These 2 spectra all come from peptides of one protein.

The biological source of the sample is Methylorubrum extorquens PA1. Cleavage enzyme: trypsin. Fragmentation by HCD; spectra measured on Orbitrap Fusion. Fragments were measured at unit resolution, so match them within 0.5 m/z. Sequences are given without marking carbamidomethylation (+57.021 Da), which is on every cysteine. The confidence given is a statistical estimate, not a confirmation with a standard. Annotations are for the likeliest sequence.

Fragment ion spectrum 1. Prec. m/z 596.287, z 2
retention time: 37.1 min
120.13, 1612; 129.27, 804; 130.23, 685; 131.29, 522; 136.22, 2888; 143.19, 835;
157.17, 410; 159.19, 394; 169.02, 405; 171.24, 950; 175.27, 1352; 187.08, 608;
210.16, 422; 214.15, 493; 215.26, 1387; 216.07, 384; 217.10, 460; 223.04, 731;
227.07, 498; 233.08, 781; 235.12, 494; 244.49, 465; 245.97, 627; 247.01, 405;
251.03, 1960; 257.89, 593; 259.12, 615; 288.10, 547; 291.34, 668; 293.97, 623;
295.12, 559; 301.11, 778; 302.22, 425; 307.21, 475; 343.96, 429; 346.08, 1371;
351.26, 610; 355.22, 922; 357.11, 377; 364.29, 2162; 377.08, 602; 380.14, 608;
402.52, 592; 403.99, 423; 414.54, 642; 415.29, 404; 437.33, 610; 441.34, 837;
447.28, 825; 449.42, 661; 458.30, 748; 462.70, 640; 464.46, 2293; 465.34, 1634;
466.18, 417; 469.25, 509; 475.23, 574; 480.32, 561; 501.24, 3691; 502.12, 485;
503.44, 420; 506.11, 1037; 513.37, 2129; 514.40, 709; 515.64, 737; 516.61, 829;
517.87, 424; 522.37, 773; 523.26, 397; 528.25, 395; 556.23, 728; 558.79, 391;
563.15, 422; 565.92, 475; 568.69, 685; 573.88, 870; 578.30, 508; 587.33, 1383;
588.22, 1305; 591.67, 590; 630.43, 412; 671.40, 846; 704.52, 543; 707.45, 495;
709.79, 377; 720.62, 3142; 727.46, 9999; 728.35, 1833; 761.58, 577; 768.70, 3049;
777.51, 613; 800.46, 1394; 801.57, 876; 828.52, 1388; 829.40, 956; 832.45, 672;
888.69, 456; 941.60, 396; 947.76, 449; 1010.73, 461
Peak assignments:
y(1): 175.27
y(5): 501.24
y(6): 630.43
y(7): 727.46
y(8): 828.52
y(9): 941.60
b(3): 364.29
b(4): 465.34
y(1)-H2O: 157.17
y(7)-H2O²⁺: 355.22
b(4)-H2O: 447.28
a(4): 437.33
prec-H2O²⁺: 587.33
b(4) 13C: 466.18
y(5) 13C: 502.12
y(7) 13C: 728.35
y(8) 13C: 829.40
Proposed peptide: YSLTPEPGGDR
Probability correct: 0.99

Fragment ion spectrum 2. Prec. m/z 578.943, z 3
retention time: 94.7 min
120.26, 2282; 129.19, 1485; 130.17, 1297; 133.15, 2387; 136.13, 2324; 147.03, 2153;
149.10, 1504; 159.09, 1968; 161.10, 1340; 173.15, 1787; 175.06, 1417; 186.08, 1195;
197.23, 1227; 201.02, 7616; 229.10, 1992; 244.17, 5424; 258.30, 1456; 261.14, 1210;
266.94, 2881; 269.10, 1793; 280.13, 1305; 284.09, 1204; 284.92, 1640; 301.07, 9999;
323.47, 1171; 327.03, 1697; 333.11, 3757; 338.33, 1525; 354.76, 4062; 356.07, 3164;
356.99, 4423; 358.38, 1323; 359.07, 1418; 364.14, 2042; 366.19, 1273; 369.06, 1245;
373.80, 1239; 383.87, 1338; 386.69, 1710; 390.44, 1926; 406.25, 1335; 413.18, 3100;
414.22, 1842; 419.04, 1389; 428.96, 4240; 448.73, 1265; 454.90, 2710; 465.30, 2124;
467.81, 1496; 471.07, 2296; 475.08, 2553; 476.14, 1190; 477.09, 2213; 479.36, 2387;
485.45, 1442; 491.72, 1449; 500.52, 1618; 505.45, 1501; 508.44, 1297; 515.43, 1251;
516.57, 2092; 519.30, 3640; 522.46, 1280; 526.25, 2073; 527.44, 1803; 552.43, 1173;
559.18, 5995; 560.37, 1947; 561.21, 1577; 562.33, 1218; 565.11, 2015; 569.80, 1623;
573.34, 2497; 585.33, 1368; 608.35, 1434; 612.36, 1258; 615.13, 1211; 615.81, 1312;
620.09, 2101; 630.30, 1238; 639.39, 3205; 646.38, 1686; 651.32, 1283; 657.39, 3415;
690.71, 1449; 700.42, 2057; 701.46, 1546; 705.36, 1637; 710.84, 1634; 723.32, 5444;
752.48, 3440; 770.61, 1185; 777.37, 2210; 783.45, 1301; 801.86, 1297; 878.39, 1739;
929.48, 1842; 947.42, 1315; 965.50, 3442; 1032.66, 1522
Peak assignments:
y(1): 147.03
y(2): 333.11
y(4): 559.18
y(6): 777.37
y(7): 878.39
y(8): 965.50
b(2): 229.10
b(3): 356.99
b(4): 471.07
b(5): 657.39
b(7)²⁺: 428.96
a(2): 201.02
Imm-W: 159.09
y(4) 13C: 560.37
Proposed peptide: DIQNWISTSMPEWK
Probability correct: 0.99

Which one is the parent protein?
4-hydroxy-3-methylbut-2-en-1-yl diphosphate synthase (flavodoxin) (ispG, A0A2N9AUL0).

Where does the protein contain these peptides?
YSLTPEPGGDR (292-302), DIQNWISTSMPEWK (345-358).

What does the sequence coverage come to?
covered=25; length=442 residues; coverage=6%